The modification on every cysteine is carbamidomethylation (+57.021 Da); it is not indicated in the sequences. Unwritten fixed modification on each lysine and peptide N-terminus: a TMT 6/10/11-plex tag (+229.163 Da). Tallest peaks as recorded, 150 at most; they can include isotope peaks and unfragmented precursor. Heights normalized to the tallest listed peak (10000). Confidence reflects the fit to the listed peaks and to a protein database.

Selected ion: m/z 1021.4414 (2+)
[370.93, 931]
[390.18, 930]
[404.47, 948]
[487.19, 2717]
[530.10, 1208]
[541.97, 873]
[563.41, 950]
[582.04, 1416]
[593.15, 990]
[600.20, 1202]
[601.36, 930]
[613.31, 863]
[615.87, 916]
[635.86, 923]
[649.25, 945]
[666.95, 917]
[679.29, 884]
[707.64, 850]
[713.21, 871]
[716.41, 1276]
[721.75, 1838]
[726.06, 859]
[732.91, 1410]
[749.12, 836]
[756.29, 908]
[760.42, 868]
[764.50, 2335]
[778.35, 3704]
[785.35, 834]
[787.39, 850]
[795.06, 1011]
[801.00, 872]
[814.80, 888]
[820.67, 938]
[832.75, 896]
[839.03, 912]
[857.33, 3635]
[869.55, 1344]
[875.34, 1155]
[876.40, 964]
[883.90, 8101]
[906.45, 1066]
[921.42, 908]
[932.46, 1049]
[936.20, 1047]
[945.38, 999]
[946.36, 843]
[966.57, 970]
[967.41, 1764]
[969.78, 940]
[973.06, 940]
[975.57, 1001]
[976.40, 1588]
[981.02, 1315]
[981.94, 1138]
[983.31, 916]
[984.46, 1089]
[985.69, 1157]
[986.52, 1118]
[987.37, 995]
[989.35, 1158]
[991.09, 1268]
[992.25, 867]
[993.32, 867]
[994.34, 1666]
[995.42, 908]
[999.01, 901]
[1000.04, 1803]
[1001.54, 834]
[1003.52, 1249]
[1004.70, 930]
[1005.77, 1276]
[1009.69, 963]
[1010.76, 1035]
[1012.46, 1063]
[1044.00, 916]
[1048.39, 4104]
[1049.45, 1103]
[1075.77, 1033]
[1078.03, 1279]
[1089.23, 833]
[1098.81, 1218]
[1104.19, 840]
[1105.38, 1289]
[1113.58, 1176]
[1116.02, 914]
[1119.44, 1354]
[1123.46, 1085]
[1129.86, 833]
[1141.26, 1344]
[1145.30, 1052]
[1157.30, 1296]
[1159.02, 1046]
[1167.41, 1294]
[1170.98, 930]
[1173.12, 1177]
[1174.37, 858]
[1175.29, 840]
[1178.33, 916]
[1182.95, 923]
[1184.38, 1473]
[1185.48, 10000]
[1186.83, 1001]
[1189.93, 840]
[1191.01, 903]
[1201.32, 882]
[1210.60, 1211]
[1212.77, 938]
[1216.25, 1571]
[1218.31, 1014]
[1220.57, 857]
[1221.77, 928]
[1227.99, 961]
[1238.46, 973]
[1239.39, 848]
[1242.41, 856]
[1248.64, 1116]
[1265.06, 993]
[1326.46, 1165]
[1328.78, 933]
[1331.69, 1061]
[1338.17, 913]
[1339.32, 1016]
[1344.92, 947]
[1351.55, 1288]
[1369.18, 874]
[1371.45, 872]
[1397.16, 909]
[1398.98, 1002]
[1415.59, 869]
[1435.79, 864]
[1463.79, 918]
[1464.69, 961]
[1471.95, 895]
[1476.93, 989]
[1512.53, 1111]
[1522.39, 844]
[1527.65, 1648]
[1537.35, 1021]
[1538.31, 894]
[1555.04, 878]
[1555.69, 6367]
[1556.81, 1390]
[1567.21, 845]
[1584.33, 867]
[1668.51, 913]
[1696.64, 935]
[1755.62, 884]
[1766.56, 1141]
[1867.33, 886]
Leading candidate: GSGVGECGDHPCLPNPC - 99%
Precursor mass error: +1.4 ppm | Intensity explained: 28% | Bonds covered: 11 of 16 | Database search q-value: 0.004 | Precursor neutral mass: 2040.868 Da
Peak identities: 390.18 y3, 487.19 y4, 600.20 y5, 716.41 b6, 760.42 y6, 778.35 b13++, 857.33 y7, 876.40 b7, 883.90 b15++, 994.34 y8, 995.42 y8 isotope, 1012.46 precursor-H2O++, 1048.39 b9, 1049.45 b9 isotope, 1185.48 b10, 1326.46 y11, 1512.53 y13, 1555.69 b13, 1556.81 b13 isotope, 1755.62 y16

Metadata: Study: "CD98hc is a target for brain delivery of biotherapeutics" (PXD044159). Organism(s): Homo sapiens. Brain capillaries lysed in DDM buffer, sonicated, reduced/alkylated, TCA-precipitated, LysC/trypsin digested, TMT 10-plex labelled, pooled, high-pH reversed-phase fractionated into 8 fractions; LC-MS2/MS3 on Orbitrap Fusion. Digestion enzyme: trypsin. Data were collected with CID fragmentation on Orbitrap Fusion. Fragments were measured at unit resolution, so match them within 0.5 m/z.